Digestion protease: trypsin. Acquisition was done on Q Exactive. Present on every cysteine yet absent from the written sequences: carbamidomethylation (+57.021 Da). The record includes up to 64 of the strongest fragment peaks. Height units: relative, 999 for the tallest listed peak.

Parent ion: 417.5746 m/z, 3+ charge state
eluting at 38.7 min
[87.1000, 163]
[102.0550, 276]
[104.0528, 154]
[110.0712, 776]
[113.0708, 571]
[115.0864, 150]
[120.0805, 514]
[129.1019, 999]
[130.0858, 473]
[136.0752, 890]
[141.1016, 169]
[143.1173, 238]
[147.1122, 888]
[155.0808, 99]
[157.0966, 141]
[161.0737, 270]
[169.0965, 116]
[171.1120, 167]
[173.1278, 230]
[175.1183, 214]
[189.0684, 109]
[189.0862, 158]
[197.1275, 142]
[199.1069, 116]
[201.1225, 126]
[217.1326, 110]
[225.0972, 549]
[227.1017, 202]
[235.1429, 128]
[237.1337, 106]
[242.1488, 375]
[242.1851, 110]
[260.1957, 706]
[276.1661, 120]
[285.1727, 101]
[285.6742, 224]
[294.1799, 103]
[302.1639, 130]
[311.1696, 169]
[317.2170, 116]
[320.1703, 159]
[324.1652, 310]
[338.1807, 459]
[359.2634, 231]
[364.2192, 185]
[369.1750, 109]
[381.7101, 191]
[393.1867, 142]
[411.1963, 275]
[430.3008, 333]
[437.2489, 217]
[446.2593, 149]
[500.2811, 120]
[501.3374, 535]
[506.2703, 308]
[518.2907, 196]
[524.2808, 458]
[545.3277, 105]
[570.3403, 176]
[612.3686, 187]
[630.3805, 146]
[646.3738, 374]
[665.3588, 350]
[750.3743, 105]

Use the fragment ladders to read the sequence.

The 3+ precursor at m/z 417.5746 corresponds to a neutral mass of 1249.702 Da.

y ladder from the C-terminus, baseline water + proton = 19.018:
y1 147.1122: +128.0944 = K
y2 260.1957: +113.0835 = L/I
y3 359.2634: +99.0677 = V
y4 430.3008: +71.0374 = A
y5 501.3374: +71.0366 = A
y6 630.3805: +129.0431 = E
Gap from the last y ion to MH+: 620.33 = residues left unassigned

Start at 1.007 (a proton) and follow the b series from the N-terminus:
b2 201.1225: +200.1152 = a mass that would fit L/I + S, or T + V
b3 338.1807: +137.0582 = H
b4 437.2489: +99.0682 = V
b5 524.2808: +87.0319 = S
b7 750.3743: +226.0935 = a mass that would fit E + P

The complement of y 630.3805 lies 97.06 from b 524.2808: P

Combined: [gap 200.1152]HVSPEAAVLK. These steps give only the mass of each gap. L stands for leucine or isoleucine, which have the same mass.

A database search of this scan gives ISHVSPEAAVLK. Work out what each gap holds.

Gap 200.1152 -> IS (200.116)
Whole peptide: calculated 1249.703 Da, measured 1249.702.

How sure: 0.99
Identified fragments:
147.1122,y1
260.1957,y2
359.2634,y3
430.3008,y4
501.3374,y5
630.3805,y6
364.2192,y7 2+
201.1225,b2
338.1807,b3
437.2489,b4
524.2808,b5
311.1696,b6 2+
750.3743,b7
129.1019,y1-H2O
130.0858,y1-NH3
242.1851,y2-H2O
612.3686,y6-H2O
320.1703,b3-H2O
506.2703,b5-H2O
302.1639,b6-H2O 2+
173.1278,a2
242.1488,int AAV
324.1652,int SHV
369.1750,int PEAA
411.1963,int SHVS
102.0550,Imm-E
110.0712,Imm-H